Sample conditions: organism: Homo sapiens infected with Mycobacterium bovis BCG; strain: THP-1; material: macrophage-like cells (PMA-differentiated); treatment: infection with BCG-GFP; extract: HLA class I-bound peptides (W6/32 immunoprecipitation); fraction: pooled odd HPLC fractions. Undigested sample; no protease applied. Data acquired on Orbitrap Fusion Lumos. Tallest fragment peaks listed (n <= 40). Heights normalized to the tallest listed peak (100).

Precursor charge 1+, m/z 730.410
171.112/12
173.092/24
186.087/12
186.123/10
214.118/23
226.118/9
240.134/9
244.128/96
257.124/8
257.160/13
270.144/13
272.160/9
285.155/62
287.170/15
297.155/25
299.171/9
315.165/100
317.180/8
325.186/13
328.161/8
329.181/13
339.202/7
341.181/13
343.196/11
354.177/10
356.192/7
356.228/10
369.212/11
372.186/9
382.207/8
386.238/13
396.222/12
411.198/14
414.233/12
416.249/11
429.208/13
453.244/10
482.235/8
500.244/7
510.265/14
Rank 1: TAAAVGGAL
Certainty: near certain, 98%
Modified residues: none
Chemical formula: C31H55N9O11
Explained intensity: 66%
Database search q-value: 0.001
Protein: IgG receptor FcRn large subunit p51 (FCGRT, P55899)
Neutral mass: 729.403 Da
Stretches of unproven order: T1-A2, G6-L9
What each peak is:
171.112/12 internal-AV
173.092/24 b2
186.087/12 internal-GGA
186.123/10 ?
214.118/23 internal-AAA
226.118/9 ?
240.134/9 ?
244.128/96 b3
257.124/8 ?
257.160/13 ?
270.144/13 ?
272.160/9 ?
285.155/62 internal-AVGG
287.170/15 a4
297.155/25 b4-H2O
299.171/9 y4-H2O
315.165/100 b4
317.180/8 y4
325.186/13 ?
328.161/8 ?
329.181/13 ?
339.202/7 ?
341.181/13 ?
343.196/11 ?
354.177/10 ?
356.192/7 ?
356.228/10 ?
369.212/11 ?
372.186/9 ?
382.207/8 ?
386.238/13 a5
396.222/12 b5-H2O
411.198/14 ?
414.233/12 b5
416.249/11 y5
429.208/13 ?
453.244/10 b6-H2O
482.235/8 ?
500.244/7 ?
510.265/14 b7-H2O